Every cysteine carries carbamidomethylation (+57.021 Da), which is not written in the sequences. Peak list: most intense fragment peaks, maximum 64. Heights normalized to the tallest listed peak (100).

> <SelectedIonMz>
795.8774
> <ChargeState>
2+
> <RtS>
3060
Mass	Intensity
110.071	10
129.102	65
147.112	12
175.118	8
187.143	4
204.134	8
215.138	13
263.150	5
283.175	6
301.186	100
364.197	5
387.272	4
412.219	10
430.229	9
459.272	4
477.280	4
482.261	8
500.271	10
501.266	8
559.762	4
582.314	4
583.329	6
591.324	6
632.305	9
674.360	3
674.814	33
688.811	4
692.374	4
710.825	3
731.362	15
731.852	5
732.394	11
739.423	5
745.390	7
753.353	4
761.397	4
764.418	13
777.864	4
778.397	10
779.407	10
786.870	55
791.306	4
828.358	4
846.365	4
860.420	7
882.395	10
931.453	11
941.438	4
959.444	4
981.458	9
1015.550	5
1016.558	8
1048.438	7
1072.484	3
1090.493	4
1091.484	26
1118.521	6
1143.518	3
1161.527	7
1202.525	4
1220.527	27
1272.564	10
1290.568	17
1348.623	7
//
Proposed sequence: ELKECADLMAEPGK
Reliability: firm
Competing matches: -
PTMs: only the fixed ones; Molecular formula: C66H111N17O24S2; Mass error: -1.7 ppm; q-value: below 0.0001; Neutral mass: 1589.740 Da; Residues whose order the peaks leave open: none
Interpreted peaks: 301.186: y3; 129.102: y1-H2O; 786.870: p-H2O^2+; 674.814: y12^2+; 1220.527: y11; 1091.484: y10; 1290.568: b11; 731.362: y13^2+; 215.138: a2; 147.112: y1; 931.453: y9; 1272.564: b11-H2O; 500.271: b4; 412.219: y4-H2O; 430.229: y4; 632.305: y6; 501.266: y5; 204.134: y2; 482.261: b4-H2O; 1161.527: b10; 860.420: y8; 745.390: y7; 1348.623: y12; 283.175: y3-H2O; 364.197: y7-H2O^2+; 959.444: b8; 846.365: b7; 1090.493: b9; 1202.525: y11-H2O; 941.438: b8-H2O; 828.358: b7-H2O; 1072.484: b9-H2O; 1143.518: b10-H2O

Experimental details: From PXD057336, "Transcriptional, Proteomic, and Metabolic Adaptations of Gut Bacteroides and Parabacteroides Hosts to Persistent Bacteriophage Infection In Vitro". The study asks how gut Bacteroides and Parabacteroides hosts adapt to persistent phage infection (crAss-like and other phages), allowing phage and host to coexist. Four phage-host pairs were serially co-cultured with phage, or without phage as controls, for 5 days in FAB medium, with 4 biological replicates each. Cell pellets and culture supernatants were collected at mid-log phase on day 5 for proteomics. The protease here was trypsin. The peptide ions were fragmented by HCD; the mass spectrometer was Orbitrap Exploris 480.